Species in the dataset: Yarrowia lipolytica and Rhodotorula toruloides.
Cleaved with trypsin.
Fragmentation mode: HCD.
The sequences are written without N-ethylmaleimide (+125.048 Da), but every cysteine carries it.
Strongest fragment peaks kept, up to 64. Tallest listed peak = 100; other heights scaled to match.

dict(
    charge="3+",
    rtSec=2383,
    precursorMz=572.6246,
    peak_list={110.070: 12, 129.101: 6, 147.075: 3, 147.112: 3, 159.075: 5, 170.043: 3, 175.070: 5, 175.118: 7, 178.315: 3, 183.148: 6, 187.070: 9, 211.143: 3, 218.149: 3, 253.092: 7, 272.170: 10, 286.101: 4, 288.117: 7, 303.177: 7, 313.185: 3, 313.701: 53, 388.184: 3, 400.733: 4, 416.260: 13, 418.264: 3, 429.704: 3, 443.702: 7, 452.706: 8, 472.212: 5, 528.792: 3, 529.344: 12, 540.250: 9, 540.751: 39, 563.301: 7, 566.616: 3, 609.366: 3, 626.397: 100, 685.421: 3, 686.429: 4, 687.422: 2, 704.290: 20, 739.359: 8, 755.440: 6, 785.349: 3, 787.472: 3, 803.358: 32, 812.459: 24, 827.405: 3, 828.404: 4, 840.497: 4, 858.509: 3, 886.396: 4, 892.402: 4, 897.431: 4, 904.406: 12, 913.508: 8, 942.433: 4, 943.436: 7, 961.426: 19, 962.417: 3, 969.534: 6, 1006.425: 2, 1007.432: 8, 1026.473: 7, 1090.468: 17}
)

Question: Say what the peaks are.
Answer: 626.397 = y5 | 313.701 = y5^2 | 803.358 = b7 | 812.459 = y7 | 704.290 = b6 | 961.426 = b9 | 1090.468 = b10 | 416.260 = y3 | 904.406 = b8 | 529.344 = y4 | 187.070 = GE internal | 739.359 = b7-CH4SO | 913.508 = y8 | 452.706 = b8^2 | 443.702 = b8-H2O^2 | 288.117 = TGE internal | 175.118 = y1 | 1026.473 = b10-CH4SO | 303.177 = y2 | 755.440 = y6 | 183.148 = PL-CO internal | 159.075 = TG internal | 472.212 = b9-H2O^2 | 897.431 = b9-CH4SO | 886.396 = b8-H2O | 566.616 = precursor-H2O^3 | 211.143 = PL internal | 785.349 = b7-H2O | 609.366 = y5-NH3

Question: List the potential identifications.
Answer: KPM[+15.9949]TDDVTGEPLIQR
Probability: 99%